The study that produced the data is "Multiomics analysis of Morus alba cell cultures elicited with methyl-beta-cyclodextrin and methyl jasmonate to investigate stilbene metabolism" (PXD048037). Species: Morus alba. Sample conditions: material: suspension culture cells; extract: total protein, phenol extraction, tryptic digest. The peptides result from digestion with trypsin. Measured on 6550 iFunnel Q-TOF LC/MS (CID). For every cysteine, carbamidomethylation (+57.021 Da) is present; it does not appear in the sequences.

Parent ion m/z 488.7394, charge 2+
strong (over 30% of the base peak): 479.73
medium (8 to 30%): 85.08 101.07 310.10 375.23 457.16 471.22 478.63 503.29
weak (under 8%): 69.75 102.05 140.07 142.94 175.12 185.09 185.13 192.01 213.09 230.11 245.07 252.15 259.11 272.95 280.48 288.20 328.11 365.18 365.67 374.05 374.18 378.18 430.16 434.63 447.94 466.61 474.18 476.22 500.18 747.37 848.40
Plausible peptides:
1) QTDEQSLR | 0.99
Mods: none
Formula: C38H65N13O17
Calculated mass: 975.4621 Da
Precursor error: +2.2 ppm
Bond coverage: 6 of 7
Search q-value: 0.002
Protein match: Glycine-rich RNA-binding protein 2 (L484_007114, W9RRE1)
Measured neutral mass: 975.464 Da
Specificity: one end was not made by the enzyme
Order taken from the database: D3-E4
Fragment annotation: 101.07 a1; 102.05 Imm-E; 175.12 y1; 213.09 b2-NH3; 230.11 b2; 245.07 DE internal; 252.15 y4++; 288.20 y2; 328.11 b3-NH3; 365.18 y6-H2O++; 365.67 y6-NH3++; 374.18 y6++; 375.23 y3; 457.16 b4-NH3; 474.18 b4; 479.73 precursor-H2O++; 503.29 y4; 747.37 y6; 848.40 y7